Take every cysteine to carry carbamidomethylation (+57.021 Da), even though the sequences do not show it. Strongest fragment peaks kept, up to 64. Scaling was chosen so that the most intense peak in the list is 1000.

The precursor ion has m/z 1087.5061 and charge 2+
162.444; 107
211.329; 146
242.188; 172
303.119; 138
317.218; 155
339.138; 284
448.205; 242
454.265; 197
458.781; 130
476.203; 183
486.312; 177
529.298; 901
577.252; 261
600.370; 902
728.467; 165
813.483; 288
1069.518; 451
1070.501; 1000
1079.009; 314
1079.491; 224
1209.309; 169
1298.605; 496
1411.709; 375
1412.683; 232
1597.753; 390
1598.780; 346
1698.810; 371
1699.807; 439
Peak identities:
y11 1298.605
y12 +L 1411.709
y13 +W 1597.753
y14 +T 1698.810
b3 +NSH 339.138
b4 +H 476.203
b5 +T 577.252
a4 448.205
parent-NH3^2 1079.009
y14+i 1699.807
Candidate sequences:
- NSHHTWLYQGEGAHHIMR (fairly high, 90%)
Modified residues: none | Molecular formula: C95H136N32O26S | Monoisotopic mass: 2173.0024 Da | Intensity explained: 36% | Backbone bonds with an ion: 5 of 17 | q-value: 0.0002 | Measured neutral mass: 2172.998 Da | Stretches of unproven order: N1-H3, Y8-R18

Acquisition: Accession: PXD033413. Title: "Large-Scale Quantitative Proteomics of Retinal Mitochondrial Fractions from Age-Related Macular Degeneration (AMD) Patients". Species of origin: Homo sapiens. The sample: material: retinal pigment epithelium, organelle-enriched fraction; clinical group: early AMD (Minnesota Grading System stage 2). The peptides result from digestion with trypsin. Source instrument: Orbitrap Fusion Lumos.